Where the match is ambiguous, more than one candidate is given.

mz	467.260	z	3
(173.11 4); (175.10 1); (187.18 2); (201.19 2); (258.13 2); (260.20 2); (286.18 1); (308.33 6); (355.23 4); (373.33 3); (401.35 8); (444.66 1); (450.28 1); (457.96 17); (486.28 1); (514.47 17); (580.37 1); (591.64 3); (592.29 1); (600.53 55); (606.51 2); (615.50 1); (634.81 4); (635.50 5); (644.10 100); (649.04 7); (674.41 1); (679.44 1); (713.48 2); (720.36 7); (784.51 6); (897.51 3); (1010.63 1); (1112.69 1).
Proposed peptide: LSD(cam)LIADRVNAR [0.90]
Modifications: carbamidomethylation on D3 | Calculated monoisotopic mass: 1398.7579 Da | Matched intensity: 84% | Backbone bonds with an ion: 6 of 11 | Measured neutral mass: 1398.758 Da | Residues the ladder does not order: A6-D7, R8-R12
Annotated peaks:
ion	m/z
a2	173.11
b3²⁺	187.18
b2	201.19
y5²⁺	308.33
b3-H2O	355.23
b3	373.33
y7²⁺	401.35
y8²⁺	457.96
y9²⁺	514.47
y10²⁺	600.53
y11-H2O²⁺	634.81
y11²⁺	644.10
y7-NH3	784.51
y8-NH3	897.51

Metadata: Sample details: run type: fraction series; organism: Candidatus Nanohaloarchaeum antarcticus with Halorubrum lacusprofundi (enrichment co-culture); material: cells (whole cell protein extract); extract: SDS-PAGE gel slice, in-gel trypsin digest; fraction: gel slice 175-315 kDa. Protease: trypsin. The spectra were recorded on Orbitrap Fusion Lumos. Expect fragment mass errors of up to 0.5 m/z.